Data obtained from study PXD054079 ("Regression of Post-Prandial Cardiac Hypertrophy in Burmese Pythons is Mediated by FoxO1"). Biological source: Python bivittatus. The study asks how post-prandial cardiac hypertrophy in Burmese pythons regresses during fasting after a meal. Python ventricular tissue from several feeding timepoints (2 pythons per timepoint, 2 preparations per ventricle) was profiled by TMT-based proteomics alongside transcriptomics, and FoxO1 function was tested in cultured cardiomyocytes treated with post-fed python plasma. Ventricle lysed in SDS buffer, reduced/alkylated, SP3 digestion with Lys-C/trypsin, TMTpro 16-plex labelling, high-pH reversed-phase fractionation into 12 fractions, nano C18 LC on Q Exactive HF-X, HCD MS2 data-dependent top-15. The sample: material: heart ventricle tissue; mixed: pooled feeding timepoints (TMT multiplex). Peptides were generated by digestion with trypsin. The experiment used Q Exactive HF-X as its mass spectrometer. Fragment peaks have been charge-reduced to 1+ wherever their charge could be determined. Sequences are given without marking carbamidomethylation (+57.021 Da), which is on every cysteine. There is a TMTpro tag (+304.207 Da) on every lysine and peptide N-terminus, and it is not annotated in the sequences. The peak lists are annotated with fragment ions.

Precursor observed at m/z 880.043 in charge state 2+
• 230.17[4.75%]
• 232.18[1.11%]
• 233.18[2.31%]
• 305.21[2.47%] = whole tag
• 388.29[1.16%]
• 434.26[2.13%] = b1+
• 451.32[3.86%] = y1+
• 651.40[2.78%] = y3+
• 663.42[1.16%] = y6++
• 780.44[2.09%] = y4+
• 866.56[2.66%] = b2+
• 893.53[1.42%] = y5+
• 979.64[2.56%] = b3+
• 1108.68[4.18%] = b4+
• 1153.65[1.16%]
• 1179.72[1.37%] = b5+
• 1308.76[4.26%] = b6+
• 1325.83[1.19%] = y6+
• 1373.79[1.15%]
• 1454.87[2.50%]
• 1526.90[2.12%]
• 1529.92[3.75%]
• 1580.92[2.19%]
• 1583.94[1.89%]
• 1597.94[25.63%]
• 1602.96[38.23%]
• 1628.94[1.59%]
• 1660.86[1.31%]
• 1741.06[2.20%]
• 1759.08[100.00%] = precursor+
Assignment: EKIEAEK [90%]
PTMs: only the fixed ones | Theoretical neutral mass: 1758.0709 Da | Matched intensity: 59% | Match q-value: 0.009 | Species: Python bivittatus | Measured neutral mass: 1758.071 Da | Order taken from the database: none